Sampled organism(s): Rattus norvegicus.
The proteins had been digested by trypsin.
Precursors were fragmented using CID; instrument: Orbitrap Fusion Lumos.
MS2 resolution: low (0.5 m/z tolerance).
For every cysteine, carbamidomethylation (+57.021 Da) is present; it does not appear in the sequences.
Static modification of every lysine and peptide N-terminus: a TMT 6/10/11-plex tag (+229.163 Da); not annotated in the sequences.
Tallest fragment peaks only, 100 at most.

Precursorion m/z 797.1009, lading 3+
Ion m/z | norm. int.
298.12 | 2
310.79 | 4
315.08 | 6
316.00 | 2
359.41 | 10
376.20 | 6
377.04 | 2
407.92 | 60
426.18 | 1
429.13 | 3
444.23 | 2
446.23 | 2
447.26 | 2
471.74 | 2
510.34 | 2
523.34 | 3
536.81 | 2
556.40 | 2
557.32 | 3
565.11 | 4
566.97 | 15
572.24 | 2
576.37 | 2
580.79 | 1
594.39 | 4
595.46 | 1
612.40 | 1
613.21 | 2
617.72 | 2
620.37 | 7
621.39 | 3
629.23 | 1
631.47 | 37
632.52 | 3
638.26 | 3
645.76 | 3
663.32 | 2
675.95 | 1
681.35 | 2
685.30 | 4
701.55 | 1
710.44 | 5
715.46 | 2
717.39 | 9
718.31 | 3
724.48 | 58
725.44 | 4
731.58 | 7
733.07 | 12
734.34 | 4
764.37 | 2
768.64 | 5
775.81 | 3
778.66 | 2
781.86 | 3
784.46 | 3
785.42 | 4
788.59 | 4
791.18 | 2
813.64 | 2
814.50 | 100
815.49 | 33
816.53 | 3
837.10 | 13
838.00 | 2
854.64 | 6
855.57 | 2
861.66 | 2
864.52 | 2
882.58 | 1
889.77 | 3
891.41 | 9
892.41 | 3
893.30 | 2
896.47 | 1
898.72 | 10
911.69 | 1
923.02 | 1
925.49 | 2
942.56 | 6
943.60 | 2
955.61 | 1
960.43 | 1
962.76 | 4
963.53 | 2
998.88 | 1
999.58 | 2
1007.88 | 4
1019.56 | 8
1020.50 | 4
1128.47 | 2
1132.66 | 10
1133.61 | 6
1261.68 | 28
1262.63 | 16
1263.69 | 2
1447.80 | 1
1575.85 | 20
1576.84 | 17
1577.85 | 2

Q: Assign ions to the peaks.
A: 310.79 y3++ | 359.41 y4++ | 376.20 y1 | 377.04 y1 iso1 | 407.92 y5++ | 429.13 b2 | 523.34 y2 | 566.97 b8++ | 620.37 y3 | 621.39 y3 iso1 | 631.47 b9++ | 663.32 b4 | 717.39 y4 | 718.31 y4 iso1 | 724.48 b10++ | 788.59 b11++ | 814.50 y5 | 815.49 y5 iso1 | 837.10 b12++ | 891.41 b6 | 892.41 b6 iso1 | 898.72 y13-H2O++ | 942.56 y6 | 943.60 y6 iso1 | 1019.56 b7 | 1020.50 b7 iso1 | 1132.66 b8 | 1133.61 b8 iso1 | 1261.68 b9 | 1262.63 b9 iso1 | 1575.85 b11 | 1576.84 b11 iso1

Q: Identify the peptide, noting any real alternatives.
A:
1) AQFSEVQLEWQPPPFK [almost certain]

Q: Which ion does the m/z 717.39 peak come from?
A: Peak m/z 717.39 -> y4: the last 4 residues (PPFK), charge 1+.

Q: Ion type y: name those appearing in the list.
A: y1, y2, y3, y4, y5 and y6.

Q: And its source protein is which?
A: Thiol S-methyltransferase TMT1B (Tmt1b, Q562C4), residues 215 to 230.

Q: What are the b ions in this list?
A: b2, b4, b6, b7, b8, b9, b10, b11 and b12.